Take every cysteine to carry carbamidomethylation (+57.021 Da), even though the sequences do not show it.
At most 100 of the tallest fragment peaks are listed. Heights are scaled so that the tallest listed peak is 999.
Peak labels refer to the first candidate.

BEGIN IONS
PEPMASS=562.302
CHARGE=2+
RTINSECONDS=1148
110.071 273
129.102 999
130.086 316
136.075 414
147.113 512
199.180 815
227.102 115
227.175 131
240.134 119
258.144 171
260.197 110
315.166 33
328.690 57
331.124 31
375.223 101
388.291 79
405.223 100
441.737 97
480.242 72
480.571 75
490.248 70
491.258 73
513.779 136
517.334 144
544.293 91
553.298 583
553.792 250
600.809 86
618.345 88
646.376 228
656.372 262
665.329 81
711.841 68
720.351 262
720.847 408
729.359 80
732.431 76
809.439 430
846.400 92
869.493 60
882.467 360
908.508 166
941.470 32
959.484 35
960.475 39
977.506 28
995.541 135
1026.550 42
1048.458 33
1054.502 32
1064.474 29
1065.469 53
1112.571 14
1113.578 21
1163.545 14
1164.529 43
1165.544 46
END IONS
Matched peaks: 147.113 [y1], 260.197 [y2], 388.291 [y3], 517.334 [y4], 646.376 [y5], 809.439 [y6], 405.223 [y6^2], 908.508 [y7], 995.541 [y8], 315.166 [b3], 129.102 [y1-18], 130.086 [y1-17], 846.400 [b7-18], 959.484 [b8-18], 960.475 [b8-17], 480.242 [b8-18^2], 553.298 [precursor-18^2], 553.792 [precursor-17^2], 240.134 [int EK-18], 258.144 [int EK], 136.075 [imm Y]
Best candidate: QSVYEEKLK [99%]
PTMs: none; Formula: C50H82N12O17; Matched intensity: 54%; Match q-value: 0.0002; Observed mass: 1122.589 Da; Residues the ladder does not order: none

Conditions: Sample: Homo sapiens. TurboID streptavidin pull-down gel bands; reduction, alkylation, in-gel trypsin digestion. Proteins were cut into peptides with trypsin. The fragmentation method was HCD.